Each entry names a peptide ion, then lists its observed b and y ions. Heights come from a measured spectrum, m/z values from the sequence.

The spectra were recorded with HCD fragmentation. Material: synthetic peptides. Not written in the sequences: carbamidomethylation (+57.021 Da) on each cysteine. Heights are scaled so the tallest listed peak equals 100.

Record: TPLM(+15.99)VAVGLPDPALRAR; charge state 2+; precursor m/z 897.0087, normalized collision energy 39
<peaks>
175.119 17 y1
199.108 12 b2
246.156 4 y2
312.192 13 b3
448.259 3 y8++
459.227 15 b4
558.296 5 b5
629.333 2 b6
683.431 100 y6
895.511 8 y8
1008.595 5 y9
1065.616 8 y10
1164.685 4 y11
1235.722 5 y12
1334.790 2 y13
</peaks>

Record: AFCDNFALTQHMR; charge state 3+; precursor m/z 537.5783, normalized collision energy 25
<peaks>
175.119 3 y1
219.113 13 b2
306.159 2 y2
336.666 2 y5++
379.143 3 b3
393.208 1 y6++
428.727 2 y7++
443.218 5 y3
502.261 3 y8++
559.282 6 y9++
571.277 5 y4
608.213 2 b5
616.796 22 y10++
672.325 12 y5
696.811 100 y11++
770.345 6 y12++
785.409 9 y6
856.446 9 y7
1003.514 2 y8
</peaks>

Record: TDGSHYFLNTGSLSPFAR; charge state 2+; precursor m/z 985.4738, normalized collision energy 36
<peaks>
175.119 30 y1
217.082 6 b2
274.103 7 b3
490.277 33 y4
498.194 38 b5
577.309 18 y5
661.258 35 b6
690.393 9 y6
808.326 13 b7
834.447 29 y8
935.495 36 y9
1049.537 58 y10
1162.621 74 y11
1309.690 100 y12
1472.753 76 y13
</peaks>

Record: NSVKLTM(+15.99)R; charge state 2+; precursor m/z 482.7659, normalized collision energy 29
<peaks>
175.119 79 y1
202.082 65 b2
301.151 23 b3
332.694 37 y5++
382.228 16 y6++
423.202 41 y3
425.744 62 y7++
536.286 100 y4
664.381 92 y5
763.449 41 y6
</peaks>

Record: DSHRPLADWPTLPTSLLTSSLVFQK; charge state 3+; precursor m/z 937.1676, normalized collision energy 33
<peaks>
147.113 12 y1
275.171 12 y2
422.240 31 y3
446.717 30 b8++
496.226 22 b4
521.308 10 y4
539.757 41 b9++
588.283 35 b10++
638.807 38 b11++
695.349 11 b12++
710.906 15 y13++
721.424 25 y6
777.400 18 b7
808.456 25 y7
892.427 100 b8
909.504 50 y8
1022.588 36 y9
1078.506 58 b9
1135.672 14 y10
1222.704 17 y11
1276.607 14 b11
1323.752 15 y12
1389.691 38 b12
1420.805 74 y13
</peaks>

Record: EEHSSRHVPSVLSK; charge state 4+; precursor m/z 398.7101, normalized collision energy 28
<peaks>
147.113 42 y1
174.118 8 y3++
223.652 5 y4++
234.145 88 y2
259.092 2 b2
288.463 3 b7+++
315.695 70 y6++
321.486 2 b8+++
347.229 100 y3
363.662 2 b6++
382.848 7 b10+++
396.151 4 b3
432.191 76 b7++
445.249 11 y12+++
446.297 30 y4
481.726 67 b8++
488.264 5 y13+++
530.252 8 b9++
533.329 51 y5
573.768 46 b10++
598.841 4 y11++
623.302 9 b11++
630.382 32 y6
679.844 2 b12++
726.317 11 b6
863.375 16 b7
962.444 7 b8
</peaks>

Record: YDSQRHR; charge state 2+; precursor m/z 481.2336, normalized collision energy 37
<peaks>
175.119 72 y1
279.098 14 b2
298.672 3 y4++
312.178 31 y2
342.188 100 y5++
399.702 8 y6++
650.289 22 b5
787.348 10 b6
798.397 2 y6
</peaks>

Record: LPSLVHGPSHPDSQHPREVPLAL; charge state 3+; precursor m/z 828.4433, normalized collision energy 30
<peaks>
132.102 63 y1
203.139 53 y2
211.144 98 b2
298.176 99 b3
411.260 34 b4
413.276 36 y4
510.329 33 b5
647.388 30 b6
704.409 23 b7
729.889 54 y13++
890.460 33 y16++
894.541 100 y8
918.971 61 y17++
921.972 27 b17++
986.493 25 b18++
987.501 92 y18++
1025.553 63 b10
1037.035 76 y19++
1084.553 25 b20++
1246.690 33 y11
1458.770 50 y13
</peaks>

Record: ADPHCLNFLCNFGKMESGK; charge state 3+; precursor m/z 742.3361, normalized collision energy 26
<peaks>
147.113 23 y1
187.071 7 b2
204.134 7 y2
291.166 24 y3
420.209 6 y4
421.183 17 b4
478.208 17 b8++
499.242 5 y9++
534.750 5 b9++
551.249 19 y5
579.258 24 y10++
635.800 4 y11++
679.344 13 y6
709.334 16 y12++
736.366 100 y7
766.355 17 y13++
808.341 16 b7
822.897 29 y14++
883.434 33 y8
902.913 72 y15++
903.400 82 b15++
955.409 28 b8
971.442 28 y16++
997.477 42 y9
1019.968 12 y17++
1068.493 15 b9
1157.508 30 y10
</peaks>